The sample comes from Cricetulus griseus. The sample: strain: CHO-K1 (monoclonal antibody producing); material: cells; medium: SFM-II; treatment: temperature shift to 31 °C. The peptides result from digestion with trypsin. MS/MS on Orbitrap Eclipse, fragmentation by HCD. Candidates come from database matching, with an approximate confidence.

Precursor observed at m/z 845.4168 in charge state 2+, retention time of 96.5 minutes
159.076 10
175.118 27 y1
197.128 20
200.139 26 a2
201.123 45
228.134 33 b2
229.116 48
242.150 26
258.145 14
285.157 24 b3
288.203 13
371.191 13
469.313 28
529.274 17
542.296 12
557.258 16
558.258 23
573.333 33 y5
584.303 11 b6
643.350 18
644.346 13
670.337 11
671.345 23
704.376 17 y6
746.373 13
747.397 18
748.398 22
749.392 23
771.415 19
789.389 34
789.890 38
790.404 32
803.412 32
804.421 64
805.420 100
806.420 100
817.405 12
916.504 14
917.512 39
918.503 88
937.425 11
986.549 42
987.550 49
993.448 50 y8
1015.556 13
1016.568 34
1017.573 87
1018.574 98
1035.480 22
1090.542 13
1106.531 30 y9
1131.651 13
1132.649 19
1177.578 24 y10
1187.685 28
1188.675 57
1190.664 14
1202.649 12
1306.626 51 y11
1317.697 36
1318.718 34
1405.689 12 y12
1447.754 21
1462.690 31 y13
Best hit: NLGVEAIC[Carbamidomethyl]EMPSLTR
Confidence: confident
PTMs: carbamidomethylation on C8 | Monoisotopic mass: 1688.8226 Da | Matched intensity: 19% | From protein: DNA excision repair protein ERCC-6-like (Ercc6l, G3I0H1) | Protein's organism: Cricetulus griseus